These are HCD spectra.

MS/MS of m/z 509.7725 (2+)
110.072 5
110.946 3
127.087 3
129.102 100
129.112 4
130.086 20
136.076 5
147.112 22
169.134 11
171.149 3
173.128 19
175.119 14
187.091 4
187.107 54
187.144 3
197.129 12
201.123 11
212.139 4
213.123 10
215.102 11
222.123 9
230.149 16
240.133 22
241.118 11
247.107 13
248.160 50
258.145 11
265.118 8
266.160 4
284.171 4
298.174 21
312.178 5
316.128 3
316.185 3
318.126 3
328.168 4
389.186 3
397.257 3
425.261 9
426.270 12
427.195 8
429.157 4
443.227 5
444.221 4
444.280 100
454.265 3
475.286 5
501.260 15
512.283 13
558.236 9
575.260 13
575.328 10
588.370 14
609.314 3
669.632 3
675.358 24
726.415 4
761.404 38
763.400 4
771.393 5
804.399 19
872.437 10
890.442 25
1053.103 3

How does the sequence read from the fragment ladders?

Precursor (2+) at m/z 509.7725: neutral mass 1017.530 Da.

For the y series, read from the C-terminus and start from water plus a proton (19.018):
y1 147.112: +128.094 = K
y2 248.160: +101.048 = T
y4 444.280: +196.120 = a gap consistent with P + V
y5 575.328: +131.048 = M
y6 761.404: +186.076 = W
y7 890.442: +129.038 = E
Between the last y ion and the whole peptide (MH+): 128.10 = K

b ions read from the N-terminal end; the starting point is a proton (1.007):
b2 258.145: +257.138 = a gap consistent with E + K, or R + T
b3 444.221: +186.076 = W
b4 575.260: +131.039 = M
b6 771.393: +196.133 = a gap consistent with P + V
b7 872.437: +101.044 = T
Gap between the last b ion and the whole peptide (MH+, less water): 128.09 = K

Reading, N- to C-terminus: KEWM<gap 196.133>TK (unresolved stretches are given as masses).

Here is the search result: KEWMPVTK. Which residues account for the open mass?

196.133 = PV (calculated 196.121)
The whole peptide comes to 1017.532 Da, against 1017.530 measured.

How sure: very high
Labelled peaks: {"y1-18": 129.10, "y4": 444.28, "y2": 248.16, "y6": 761.40, "y7": 890.44, "y1": 147.11, "b2-18": 240.13, "PVT internal": 298.17, "y1-17": 130.09, "VT-28 internal": 173.13, "a2": 230.15, "parent-17^2": 501.26, "b4": 575.26, "PV internal": 197.13, "y4-18": 426.27, "VT internal": 201.12, "PV-28 internal": 169.13, "b2": 258.15, "b2-17": 241.12, "y5": 575.33, "b7": 872.44, "b4-17": 558.24, "b3-17": 427.20, "b6": 771.39, "MPV internal": 328.17, "b3": 444.22, "WM internal": 318.13, "EW internal": 316.13}